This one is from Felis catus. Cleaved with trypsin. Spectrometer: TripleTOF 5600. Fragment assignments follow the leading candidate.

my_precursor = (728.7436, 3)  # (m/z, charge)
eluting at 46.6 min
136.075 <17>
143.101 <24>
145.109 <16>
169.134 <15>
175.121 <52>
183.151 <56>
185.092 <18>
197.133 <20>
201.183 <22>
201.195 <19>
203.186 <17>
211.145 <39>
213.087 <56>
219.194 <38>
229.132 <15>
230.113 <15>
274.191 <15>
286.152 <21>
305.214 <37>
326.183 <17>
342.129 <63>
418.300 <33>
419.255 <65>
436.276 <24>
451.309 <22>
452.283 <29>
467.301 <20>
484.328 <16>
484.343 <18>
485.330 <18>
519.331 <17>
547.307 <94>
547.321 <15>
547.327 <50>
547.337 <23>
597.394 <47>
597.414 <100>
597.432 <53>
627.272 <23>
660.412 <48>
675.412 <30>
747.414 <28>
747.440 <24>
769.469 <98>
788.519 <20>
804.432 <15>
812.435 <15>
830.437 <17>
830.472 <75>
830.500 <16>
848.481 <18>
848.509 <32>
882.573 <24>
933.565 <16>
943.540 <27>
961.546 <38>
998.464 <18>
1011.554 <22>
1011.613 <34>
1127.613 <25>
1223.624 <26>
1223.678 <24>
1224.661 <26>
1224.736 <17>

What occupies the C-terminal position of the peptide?
It is arginine (R).

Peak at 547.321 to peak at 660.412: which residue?
A residue mass of 113.084, that of leucine or isoleucine (L/I), matches the observed gap of 113.091.

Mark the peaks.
{"175.121": "y1", "274.191": "y2", "305.214": "intact tag", "419.255": "b1", "467.301": "y4-NH3", "484.328": "y4", "519.331": "a2", "547.321": "b2", "597.414": "y5", "627.272": "int(PDELGD)", "660.412": "b3", "747.440": "b4", "769.469": "y7", "830.472": "b5-H2O", "848.481": "b5", "943.540": "b6-H2O", "961.546": "b6", "1011.613": "y9", "1223.678": "y11"}

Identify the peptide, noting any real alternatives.
[iTRAQ8plex]-NQLSTLPDELGDLPLVR [very high]

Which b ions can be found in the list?
b1, b2, b3, b4, b5 and b6.

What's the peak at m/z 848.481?
m/z 848.481: b5, the first 5 residues (NQLST), charge 1+.

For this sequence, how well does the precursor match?
The error is -0.7 ppm, given a calculated m/z of 728.7441.